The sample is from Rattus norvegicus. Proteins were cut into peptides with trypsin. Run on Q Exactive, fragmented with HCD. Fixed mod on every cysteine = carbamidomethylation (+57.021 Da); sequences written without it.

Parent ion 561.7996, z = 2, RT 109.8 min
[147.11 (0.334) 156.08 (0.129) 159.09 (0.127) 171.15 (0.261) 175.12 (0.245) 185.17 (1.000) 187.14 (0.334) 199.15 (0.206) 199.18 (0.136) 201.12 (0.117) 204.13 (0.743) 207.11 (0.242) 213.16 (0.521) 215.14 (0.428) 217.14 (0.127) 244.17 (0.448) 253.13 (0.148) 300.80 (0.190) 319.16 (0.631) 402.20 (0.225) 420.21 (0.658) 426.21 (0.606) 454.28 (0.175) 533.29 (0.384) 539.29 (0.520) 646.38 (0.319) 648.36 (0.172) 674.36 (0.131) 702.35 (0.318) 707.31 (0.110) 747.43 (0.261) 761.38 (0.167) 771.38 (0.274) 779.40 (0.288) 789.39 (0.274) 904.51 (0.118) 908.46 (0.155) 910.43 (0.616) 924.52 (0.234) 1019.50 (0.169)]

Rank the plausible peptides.
1. VIMMGHHLGK (confident, 99%)

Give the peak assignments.
y1+ 147.11
a2+ 185.17
y2+ 204.13
b2+ 213.16
y4+ 454.28
y6+ 648.36
y7+ 779.40
y8+ 910.43

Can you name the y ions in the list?
y1, y2, y4, y6, y7 and y8.

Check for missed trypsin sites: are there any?
Zero missed sites.

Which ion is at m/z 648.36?
Assignment for m/z 648.36: y6+, i.e. the last 6 residues (GHHLGK), charge 1+.

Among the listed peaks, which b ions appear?
b2.